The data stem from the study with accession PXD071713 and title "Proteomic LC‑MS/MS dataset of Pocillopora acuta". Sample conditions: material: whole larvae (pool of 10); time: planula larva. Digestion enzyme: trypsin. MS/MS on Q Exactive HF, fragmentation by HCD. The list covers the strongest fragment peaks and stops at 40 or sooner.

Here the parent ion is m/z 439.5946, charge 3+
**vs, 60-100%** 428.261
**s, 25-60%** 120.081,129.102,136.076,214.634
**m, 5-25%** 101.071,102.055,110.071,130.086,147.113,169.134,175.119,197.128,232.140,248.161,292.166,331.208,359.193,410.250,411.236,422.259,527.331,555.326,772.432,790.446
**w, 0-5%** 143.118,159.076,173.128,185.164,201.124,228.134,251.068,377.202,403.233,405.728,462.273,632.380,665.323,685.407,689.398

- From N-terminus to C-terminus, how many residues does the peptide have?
  It has 13 residues.

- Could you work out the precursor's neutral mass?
  Taking the proton mass 1.00728 off the m/z and then multiplying by 3 gives 1315.762 Da.

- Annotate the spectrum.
  m/z 136.076: imm. Y
m/z 159.076: int(GT)
m/z 169.134: int(VP-CO)
m/z 173.128: int(TV-CO)
m/z 175.119: y1
m/z 197.128: int(VP)
m/z 201.124: int(TV)
m/z 214.634: y4++
m/z 228.134: int(IGG)
m/z 232.140: y2
m/z 292.166: b2
m/z 331.208: y3
m/z 410.250: y4-H2O
m/z 411.236: y4-NH3
m/z 428.261: y4
m/z 462.273: b4
m/z 527.331: y5
m/z 632.380: b6
m/z 689.398: b7
m/z 772.432: b8-H2O
m/z 790.446: b8

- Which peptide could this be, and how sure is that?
  YKIGGIGTVPVGR (confidence 0.99)

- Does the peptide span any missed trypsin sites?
  The sequence shows 1: after K2.